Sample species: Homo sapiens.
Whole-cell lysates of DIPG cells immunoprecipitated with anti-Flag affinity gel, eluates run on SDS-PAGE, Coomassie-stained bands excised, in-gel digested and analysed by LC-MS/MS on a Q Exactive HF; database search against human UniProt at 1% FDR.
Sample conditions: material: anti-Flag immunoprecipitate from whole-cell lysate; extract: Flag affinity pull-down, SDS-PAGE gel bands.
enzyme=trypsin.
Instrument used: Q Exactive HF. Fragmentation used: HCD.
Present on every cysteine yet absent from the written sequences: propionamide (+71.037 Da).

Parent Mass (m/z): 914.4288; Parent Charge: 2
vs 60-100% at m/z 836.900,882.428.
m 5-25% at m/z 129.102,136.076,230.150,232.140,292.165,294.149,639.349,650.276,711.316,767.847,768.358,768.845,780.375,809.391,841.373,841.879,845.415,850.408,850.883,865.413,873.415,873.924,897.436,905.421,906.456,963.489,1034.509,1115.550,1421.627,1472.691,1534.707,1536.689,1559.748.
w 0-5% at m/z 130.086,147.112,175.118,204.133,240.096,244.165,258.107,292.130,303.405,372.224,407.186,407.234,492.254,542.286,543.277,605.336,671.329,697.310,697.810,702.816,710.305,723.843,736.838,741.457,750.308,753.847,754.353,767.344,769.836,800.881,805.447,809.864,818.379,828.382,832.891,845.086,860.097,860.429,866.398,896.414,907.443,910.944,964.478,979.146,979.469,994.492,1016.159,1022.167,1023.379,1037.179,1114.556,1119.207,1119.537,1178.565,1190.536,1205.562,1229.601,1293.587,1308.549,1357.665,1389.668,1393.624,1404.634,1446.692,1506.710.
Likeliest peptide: YKDQDEEDRELIM[Oxidation]K (confidence 0.99)
Modified residues: oxidation on M13
Calculated monoisotopic mass: 1826.8356 Da
Precursor mass error: +4.0 ppm
Matched intensity: 40%
From protein: Ribosome quality control complex subunit NEMF (NEMF, O60524)
Measured neutral mass: 1826.843 Da
Peak assignments:
ion	m/z
precursor-CH4SO 2+	882.428
y1-H2O	129.102
y2	294.149
b12	1534.707
precursor-H2O 2+	905.421
y12	1536.689
b11 2+	711.316
b11	1421.627
b13 2+ M+1	841.879
y12-CH4SO	1472.691
y12 2+	768.845
y2-CH4SO	230.150
b2	292.165
b5	650.276
b13 2+	841.373
Y immonium	136.076
b12 2+	767.847
a12	1506.710
y6	805.447
y10	1293.587
y9	1178.565
y13 2+	832.891
y1	147.112
b3	407.186
b8	1023.379
y3	407.234
y6-CH4SO	741.457
y10-CH4SO	1229.601
a11	1393.624
y11-NH3 2+	702.816
b10	1308.549
y11-CH4SO	1357.665
y11-NH3	1404.634
y1-NH3	130.086